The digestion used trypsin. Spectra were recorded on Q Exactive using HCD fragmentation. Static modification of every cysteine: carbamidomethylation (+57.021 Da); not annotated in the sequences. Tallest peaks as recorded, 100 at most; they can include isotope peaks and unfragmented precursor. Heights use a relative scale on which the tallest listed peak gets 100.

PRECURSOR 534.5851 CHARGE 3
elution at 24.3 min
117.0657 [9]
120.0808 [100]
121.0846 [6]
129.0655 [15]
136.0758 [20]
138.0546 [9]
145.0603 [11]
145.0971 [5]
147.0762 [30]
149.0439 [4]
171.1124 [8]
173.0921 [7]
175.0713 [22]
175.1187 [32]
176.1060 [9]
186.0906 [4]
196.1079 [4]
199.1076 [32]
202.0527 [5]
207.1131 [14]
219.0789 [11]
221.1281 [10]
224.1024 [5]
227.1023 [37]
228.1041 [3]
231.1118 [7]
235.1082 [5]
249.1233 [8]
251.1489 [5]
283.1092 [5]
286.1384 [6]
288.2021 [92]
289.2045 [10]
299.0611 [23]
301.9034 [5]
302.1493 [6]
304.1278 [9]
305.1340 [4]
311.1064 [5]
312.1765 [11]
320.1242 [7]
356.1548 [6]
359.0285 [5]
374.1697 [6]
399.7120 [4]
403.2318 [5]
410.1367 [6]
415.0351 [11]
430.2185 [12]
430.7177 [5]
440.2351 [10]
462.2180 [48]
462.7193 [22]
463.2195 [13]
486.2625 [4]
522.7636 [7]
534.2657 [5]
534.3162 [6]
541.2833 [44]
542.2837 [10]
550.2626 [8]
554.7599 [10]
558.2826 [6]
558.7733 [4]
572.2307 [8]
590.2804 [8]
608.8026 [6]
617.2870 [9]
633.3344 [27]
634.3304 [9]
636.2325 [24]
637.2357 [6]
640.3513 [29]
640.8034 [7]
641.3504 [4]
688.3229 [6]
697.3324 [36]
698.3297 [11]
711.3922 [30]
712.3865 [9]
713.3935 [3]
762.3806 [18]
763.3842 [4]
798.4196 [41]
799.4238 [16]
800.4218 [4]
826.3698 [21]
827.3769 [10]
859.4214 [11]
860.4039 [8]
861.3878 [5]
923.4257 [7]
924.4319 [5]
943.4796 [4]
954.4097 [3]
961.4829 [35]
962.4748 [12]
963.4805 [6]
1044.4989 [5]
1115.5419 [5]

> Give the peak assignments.
120.0808,immonium F
121.0846,immonium F iso1
136.0758,immonium Y
147.0762,a2
175.0713,b2
175.1187,y1
304.1278,b3-H2O
305.1340,b3-H2O iso1
312.1765,y2
320.1242,int. TAM(+15.99)
399.7120,y7++
440.2351,y3
522.7636,y9-CH4SO++
541.2833,y4
542.2837,y4 iso1
554.7599,y9++
558.2826,y10-CH4SO++
590.2804,y10++
608.8026,y11-CH4SO++
640.3513,y5
640.8034,y11++
641.3504,y5 iso1
711.3922,y6
798.4196,y7
799.4238,y7 iso1
800.4218,y7 iso2
943.4796,y8-H2O
961.4829,y8

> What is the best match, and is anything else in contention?
SSFTAM(+15.99)YSAVTQHR
Reliability: high